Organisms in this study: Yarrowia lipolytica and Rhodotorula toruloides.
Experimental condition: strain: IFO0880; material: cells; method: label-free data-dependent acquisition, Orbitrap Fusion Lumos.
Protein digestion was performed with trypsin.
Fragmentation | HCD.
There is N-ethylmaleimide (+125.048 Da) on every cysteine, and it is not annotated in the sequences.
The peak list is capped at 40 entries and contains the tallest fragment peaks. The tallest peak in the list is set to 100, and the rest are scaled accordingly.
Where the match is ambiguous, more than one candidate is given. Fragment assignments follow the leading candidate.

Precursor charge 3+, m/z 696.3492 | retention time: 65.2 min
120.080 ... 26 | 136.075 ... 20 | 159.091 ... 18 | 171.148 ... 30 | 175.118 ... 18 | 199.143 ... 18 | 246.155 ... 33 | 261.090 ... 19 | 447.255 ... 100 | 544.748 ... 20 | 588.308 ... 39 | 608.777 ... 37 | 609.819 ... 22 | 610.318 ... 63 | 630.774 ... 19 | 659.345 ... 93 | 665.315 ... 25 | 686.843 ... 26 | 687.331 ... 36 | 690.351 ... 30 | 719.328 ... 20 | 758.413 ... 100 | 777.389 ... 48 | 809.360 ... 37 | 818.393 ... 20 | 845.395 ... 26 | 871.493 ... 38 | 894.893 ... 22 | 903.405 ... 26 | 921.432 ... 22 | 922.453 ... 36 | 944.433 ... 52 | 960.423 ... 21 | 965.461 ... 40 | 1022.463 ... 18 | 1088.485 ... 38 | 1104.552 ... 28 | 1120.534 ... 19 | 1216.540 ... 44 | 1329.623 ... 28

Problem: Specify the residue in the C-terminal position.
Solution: Arginine (R)

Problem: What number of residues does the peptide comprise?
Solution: Residues: 17.

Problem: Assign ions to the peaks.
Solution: {"758.413": "y7+", "659.345": "y6+", "1216.540": "b9+", "588.308": "y5+", "1088.485": "b8+", "871.493": "y8+", "608.777": "b9++", "246.155": "y2+", "690.351": "precursor-H2O+++", "1329.623": "b10+", "903.405": "b6+", "120.080": "imm F", "665.315": "b10++", "921.432": "b15++", "960.423": "b7+", "544.748": "b8++", "175.118": "y1+"}

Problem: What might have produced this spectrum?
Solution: FREICEGQQLVANIDAR
Estimated confidence: very high
Competing matches: nothing close

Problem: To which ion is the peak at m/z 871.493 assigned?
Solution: At m/z 871.493 the ion is y8+, which denotes the last 8 residues (LVANIDAR), charge 1+.

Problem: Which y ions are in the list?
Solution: y1, y2, y5, y6, y7 and y8.

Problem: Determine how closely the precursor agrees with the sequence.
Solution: The computed m/z is 696.3495; the error is therefore -0.4 ppm.

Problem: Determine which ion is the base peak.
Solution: m/z 758.413 corresponds to y7+, i.e. the last 7 residues (VANIDAR), charge 1+.